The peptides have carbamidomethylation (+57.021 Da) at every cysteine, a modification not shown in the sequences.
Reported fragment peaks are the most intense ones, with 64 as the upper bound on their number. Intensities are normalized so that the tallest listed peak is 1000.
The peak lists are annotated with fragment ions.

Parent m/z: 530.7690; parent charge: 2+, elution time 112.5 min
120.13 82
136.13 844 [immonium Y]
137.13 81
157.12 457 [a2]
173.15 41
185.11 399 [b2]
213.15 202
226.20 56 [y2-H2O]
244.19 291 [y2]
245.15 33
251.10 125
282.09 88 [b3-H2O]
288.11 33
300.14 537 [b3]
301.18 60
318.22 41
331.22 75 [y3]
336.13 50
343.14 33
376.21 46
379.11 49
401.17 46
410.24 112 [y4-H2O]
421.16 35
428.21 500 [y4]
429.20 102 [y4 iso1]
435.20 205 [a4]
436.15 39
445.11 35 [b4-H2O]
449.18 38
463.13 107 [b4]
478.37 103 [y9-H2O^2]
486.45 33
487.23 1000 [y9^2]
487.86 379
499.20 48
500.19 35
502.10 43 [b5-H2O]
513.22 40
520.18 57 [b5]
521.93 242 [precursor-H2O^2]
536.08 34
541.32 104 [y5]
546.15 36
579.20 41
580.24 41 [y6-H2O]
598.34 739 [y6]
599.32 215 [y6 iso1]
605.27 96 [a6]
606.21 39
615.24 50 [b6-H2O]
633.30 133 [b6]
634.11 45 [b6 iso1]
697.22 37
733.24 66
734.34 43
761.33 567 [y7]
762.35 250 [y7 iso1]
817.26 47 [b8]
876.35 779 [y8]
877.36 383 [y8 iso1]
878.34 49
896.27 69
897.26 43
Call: SPDYGIPSPK
Confidence: 0.50
Runners-up: SPDYGLPSPK 0.50

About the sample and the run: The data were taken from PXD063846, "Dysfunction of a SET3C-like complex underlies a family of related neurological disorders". organism=Mus musculus. Experimental condition: material: cells; treatment: bait: wild-type EGFP-ANKRD11. Enzyme: trypsin. Fragmentation | HCD. Low-resolution MS/MS; allow 0.5 m/z on fragment masses.